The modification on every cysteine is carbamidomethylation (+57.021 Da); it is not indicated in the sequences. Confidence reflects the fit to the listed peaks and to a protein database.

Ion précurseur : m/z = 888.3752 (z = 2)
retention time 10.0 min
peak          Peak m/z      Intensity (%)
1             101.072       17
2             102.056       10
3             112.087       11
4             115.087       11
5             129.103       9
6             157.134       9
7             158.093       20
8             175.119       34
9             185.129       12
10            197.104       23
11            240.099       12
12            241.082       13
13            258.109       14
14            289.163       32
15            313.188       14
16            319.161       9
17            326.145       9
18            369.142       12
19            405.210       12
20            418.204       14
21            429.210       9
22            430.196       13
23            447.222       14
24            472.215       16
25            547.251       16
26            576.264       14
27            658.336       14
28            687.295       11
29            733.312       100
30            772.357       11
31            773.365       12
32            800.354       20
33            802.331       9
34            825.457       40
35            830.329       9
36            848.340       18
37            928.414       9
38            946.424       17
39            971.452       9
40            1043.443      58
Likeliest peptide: GREEQAEQDGEEEGGR (confidence 99%)
Chemical formula: C67H106N24O33
Precursor error: +0.2 ppm
Stretches of unproven order: G1-E4, Q5-E7, G10-E11
Ions assigned: 175.119 = y1; 289.163 = y3; 418.204 = y4; 547.251 = y5; 733.312 = y7; 848.340 = y8; 472.215 = b4; 800.354 = b7; 928.414 = b8; 1043.443 = b9; 158.093 = y1-NH3; 830.329 = y8-H2O; 197.104 = b2-NH3; 326.145 = b3-NH3; 772.357 = a7; 240.099 = int. EQ-H2O; 258.109 = int. EQ; 101.072 = imm Q; 102.056 = imm E; 112.087 = imm R-NH3

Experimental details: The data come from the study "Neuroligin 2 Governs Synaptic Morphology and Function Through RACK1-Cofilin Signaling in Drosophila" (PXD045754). The analysed material came from Drosophila melanogaster. The study asks how Drosophila Neuroligin 2 (DNlg2) controls F-actin assembly at the neuromuscular junction. Mass spectrometry was used to find DNlg2-interacting proteins. One experiment used GFP-Trap pull-down of EGFP-tagged DNlg2 against a GFP-only control. The other used GST pull-downs of the extracellular and intracellular DNlg2 fragments incubated with adult fly head lysate. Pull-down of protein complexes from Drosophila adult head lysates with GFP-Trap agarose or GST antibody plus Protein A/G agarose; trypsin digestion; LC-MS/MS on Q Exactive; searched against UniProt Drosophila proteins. The sample: extract: affinity pull-down. The proteins had been digested by trypsin. Instrument = Q Exactive; fragmentation = HCD.